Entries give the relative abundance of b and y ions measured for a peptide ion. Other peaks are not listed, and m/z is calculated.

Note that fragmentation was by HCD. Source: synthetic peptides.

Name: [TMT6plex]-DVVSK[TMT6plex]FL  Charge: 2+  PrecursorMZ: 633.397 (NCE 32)
345.197[1000](b1) 444.266[710](b2) 494.316[990](b5^2) 543.334[800](b3) 567.850[980](b6^2) 630.366[350](b4) 636.428[310](y3) 723.460[830](y4) 822.529[760](y5) 921.597[640](y6)

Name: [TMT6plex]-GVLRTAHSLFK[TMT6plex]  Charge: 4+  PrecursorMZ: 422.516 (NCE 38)
262.176[20](y2^2) 287.192[30](b1) 322.201[180](b7^3) 328.226[80](b4^2) 351.212[110](b8^3) 376.276[730](y1) 378.750[140](b5^2) 386.260[110](b2) 414.269[650](b6^2) 482.798[550](b7^2)
499.344[30](b3) 516.806[10](y7^2) 523.344[1000](y2) 526.314[250](b8^2) 582.856[30](b9^2) 636.428[90](y3) 723.460[40](y4) 827.530[40](b6)

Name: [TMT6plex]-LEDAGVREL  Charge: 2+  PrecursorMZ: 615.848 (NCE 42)
132.102[90](y1) 261.145[20](y2) 287.171[10](y5^2) 343.254[260](b1) 417.246[90](y3) 472.297[250](b2) 485.780[170](b7^2) 550.301[50](b8^2) 573.336[70](y5) 587.324[990](b3)
644.373[1000](y6) 658.361[190](b4) 715.382[780](b5) 759.400[110](y7) 814.451[170](b6) 888.442[130](y8)

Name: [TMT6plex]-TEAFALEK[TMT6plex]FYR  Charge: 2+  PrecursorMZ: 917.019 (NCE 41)
175.119[510](y1) 331.218[510](b1) 338.182[140](y2) 460.260[1000](b2) 485.251[120](y3) 531.298[740](b3) 578.340[20](y7^2) 674.897[160](b8^2) 678.366[570](b4) 748.432[110](b9^2)
749.403[660](b5) 751.914[20](y10^2) 829.963[60](b10^2) 842.509[540](y4) 862.487[320](b6) 971.551[120](y5) 991.530[340](b7) 1084.635[130](y6) 1155.672[290](y7) 1302.741[200](y8)
1373.778[310](y9) 1502.820[220](y10) 1658.919[180](b10)

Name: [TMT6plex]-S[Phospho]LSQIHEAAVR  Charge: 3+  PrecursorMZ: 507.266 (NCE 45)
175.119[810](y1) 274.187[80](y2) 341.685[320](y6^2) 345.224[130](y3) 397.169[250](b1) 416.262[930](y4) 488.247[40](b6^2) 505.773[10](y9^2) 510.253[50](b2) 545.304[1000](y5)
552.768[30](b7^2) 588.287[10](b8^2) 597.285[40](b3) 682.363[570](y6) 725.343[120](b4) 795.447[100](y7) 838.427[80](b5) 923.506[20](y8) 1010.538[40](y9)

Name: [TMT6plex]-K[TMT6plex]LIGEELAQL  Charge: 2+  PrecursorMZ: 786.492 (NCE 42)
132.102[30](y1) 260.160[30](y2) 500.334[440](b5^2) 564.855[1000](b6^2) 587.428[160](b1) 621.397[260](b7^2) 656.916[100](b8^2) 700.512[90](b2) 720.945[10](b9^2) 813.596[60](b3)
870.618[30](b4) 999.660[80](b5) 1128.703[140](b6) 1241.787[40](b7) 1312.824[20](b8)

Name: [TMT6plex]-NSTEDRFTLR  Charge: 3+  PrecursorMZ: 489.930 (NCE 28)
175.119[190](y1) 288.203[10](y2) 344.213[30](b1) 346.714[480](y5^2) 389.251[40](y3) 404.227[1000](y6^2) 466.735[110](b6^2) 532.293[40](b3) 536.319[110](y4) 540.270[20](b7^2)
562.788[20](y9^2) 590.793[100](b8^2) 647.335[240](b9^2) 661.335[390](b4) 776.362[120](b5)

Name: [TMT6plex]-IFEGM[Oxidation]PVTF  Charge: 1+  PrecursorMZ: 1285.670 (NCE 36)
166.086[10](y1) 267.134[70](y2) 343.254[520](b1) 463.255[50](y4) 490.323[350](b2) 619.365[520](b3) 676.387[1000](b4) 823.422[100](b5) 1019.543[10](b7)

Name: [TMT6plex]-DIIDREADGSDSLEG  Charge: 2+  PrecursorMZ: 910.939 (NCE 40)
205.082[30](y2) 318.166[30](y3) 345.197[830](b1) 458.281[410](b2) 521.790[70](b7^2) 571.365[380](b3) 579.304[890](b8^2) 607.814[70](b9^2) 651.330[60](b10^2) 686.392[540](b4)
708.844[1000](b11^2) 752.360[200](b12^2) 808.902[90](b13^2) 1135.486[100](y11) 1157.600[130](b8) 1363.597[30](y13) 1416.680[90](b11) 1476.681[60](y14)

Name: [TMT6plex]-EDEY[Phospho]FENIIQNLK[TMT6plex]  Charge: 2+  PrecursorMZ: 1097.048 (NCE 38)
359.213[250](b1) 376.276[1000](y1) 474.240[740](b2) 489.360[420](y2) 603.282[380](b3) 603.403[410](y3) 731.461[390](y4) 844.545[390](y5) 846.312[250](b4) 957.629[110](y6)
993.380[150](b5) 1071.672[150](y7) 1122.423[150](b6) 1236.466[390](b7) 1349.550[220](b8) 1462.634[130](b9)

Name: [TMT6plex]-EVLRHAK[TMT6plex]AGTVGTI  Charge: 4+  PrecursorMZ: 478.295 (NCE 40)
132.102[570](y1) 233.150[190](y2) 359.213[110](b1) 364.237[220](b4^2) 431.612[50](b7^3) 432.766[80](b5^2) 447.272[30](y11^3) 455.291[110](b8^3) 458.281[140](b2) 474.298[300](b9^3)
488.305[50](y8^2) 507.980[690](b10^3) 541.003[430](b11^3) 560.010[1000](b12^3) 571.365[110](b3) 593.693[100](b13^3) 670.404[100](y11^2) 710.943[90](b9^2) 761.467[170](b10^2) 839.512[50](b12^2)

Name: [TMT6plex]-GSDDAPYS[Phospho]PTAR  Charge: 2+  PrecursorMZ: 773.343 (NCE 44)
175.119[650](y1) 246.156[160](y2) 287.192[70](b1) 374.224[60](b2) 444.257[340](y4) 489.251[300](b3) 604.278[1000](b4) 675.315[490](b5) 772.367[50](b6) 935.431[40](b7)